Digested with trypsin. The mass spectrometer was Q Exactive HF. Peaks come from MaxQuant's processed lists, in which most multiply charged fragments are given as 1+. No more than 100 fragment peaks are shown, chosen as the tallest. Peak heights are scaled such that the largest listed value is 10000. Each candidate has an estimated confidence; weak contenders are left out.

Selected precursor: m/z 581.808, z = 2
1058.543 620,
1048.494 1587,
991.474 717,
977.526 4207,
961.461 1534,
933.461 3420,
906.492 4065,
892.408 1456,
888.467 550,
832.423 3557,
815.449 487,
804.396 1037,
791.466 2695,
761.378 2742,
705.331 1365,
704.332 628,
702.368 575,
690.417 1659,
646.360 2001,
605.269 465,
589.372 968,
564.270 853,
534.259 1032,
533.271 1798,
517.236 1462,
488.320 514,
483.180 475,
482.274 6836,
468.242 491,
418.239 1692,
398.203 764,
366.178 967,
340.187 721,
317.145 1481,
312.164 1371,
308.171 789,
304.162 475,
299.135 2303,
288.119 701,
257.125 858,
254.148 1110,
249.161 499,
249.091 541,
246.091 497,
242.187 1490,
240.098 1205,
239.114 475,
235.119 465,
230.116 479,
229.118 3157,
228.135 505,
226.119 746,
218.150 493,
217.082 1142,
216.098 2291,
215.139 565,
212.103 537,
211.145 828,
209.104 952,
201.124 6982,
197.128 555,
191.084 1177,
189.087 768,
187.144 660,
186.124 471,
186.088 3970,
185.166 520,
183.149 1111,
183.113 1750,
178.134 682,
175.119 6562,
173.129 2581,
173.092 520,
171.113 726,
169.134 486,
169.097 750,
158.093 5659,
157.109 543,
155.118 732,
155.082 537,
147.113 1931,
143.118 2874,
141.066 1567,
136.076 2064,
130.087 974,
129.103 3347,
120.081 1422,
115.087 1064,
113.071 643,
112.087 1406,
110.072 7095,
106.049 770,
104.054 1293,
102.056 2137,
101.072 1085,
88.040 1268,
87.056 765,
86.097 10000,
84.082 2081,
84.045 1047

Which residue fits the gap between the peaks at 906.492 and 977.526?
Spacing 71.034 -> alanine (A), residue mass 71.037.

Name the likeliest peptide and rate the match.
NAADTTTSILR
Certainty: secure

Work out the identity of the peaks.
L/I immonium at 86.10, a1 at 87.06, D immonium at 88.04, R-17 immonium at 112.09, y1-18 at 157.11, a2 at 158.09, y1 at 175.12, b2 at 186.09, b3-18 at 239.11, b3-17 at 240.10, b3 at 257.13, int(ADT) at 288.12, y4 at 488.32, y5 at 589.37, y6 at 690.42, y7 at 791.47, y8 at 906.49, y9 at 977.53

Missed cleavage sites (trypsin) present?
Missed cleavages: none.

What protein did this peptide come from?
Penicillin-binding protein 1A (ponA4, A0ABY3Z6I2), residues 585 to 595.

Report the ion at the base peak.
The annotation at m/z 86.097 is L/I immonium, which stands for the immonium ion of leucine or isoleucine.

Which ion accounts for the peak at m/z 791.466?
m/z: 791.466 | Ion: y7 | Description: the last 7 residues (TTTSILR), charge 1+